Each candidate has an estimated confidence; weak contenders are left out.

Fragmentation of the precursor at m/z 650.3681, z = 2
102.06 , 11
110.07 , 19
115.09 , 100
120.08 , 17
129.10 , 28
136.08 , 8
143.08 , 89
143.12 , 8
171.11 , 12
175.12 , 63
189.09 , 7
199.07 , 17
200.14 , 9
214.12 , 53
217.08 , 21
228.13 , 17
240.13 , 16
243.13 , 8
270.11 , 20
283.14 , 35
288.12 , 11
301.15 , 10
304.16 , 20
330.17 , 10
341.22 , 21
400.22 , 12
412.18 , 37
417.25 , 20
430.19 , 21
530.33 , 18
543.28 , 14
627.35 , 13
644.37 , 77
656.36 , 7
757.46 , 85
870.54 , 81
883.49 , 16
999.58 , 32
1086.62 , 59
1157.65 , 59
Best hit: (carb)-VASELINILER
Conf.: 99%
Modified residues: carbamylation on the N-terminus
Theoretical neutral mass: 1298.7194 Da
Explained intensity: 91%
Bond coverage: 10 of 10
Organism: Homo sapiens
Annotated peaks:
E immonium: 102.06
a1: 115.09
b1: 143.08
y1: 175.12
int. SE-CO: 189.09
int. SE-H2O: 199.07
int. IN-CO: 200.14
b2: 214.12
int. SE: 217.08
int. IN: 228.13
int. EL: 243.13
int. ASE-H2O: 270.11
b3-H2O: 283.14
int. ASE: 288.12
b3: 301.15
y2: 304.16
int. SEL: 330.17
int. LIN: 341.22
y3-NH3: 400.22
b4-H2O: 412.18
y3: 417.25
b4: 430.19
y4: 530.33
b5: 543.28
y5-NH3: 627.35
y5: 644.37
b6: 656.36
y6: 757.46
y7: 870.54
b8: 883.49
y8: 999.58
y9: 1086.62
y10: 1157.65

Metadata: The sample originates from Homo sapiens. Sample details: clinical group: histologically normal; time: fetal; material: ovary; extract: basic reversed-phase peptide fractionation; method: basic reversed-phase fractionation, LTQ Orbitrap Velos; fraction: 15. Protein digestion was performed with trypsin. Precursors were fragmented using HCD.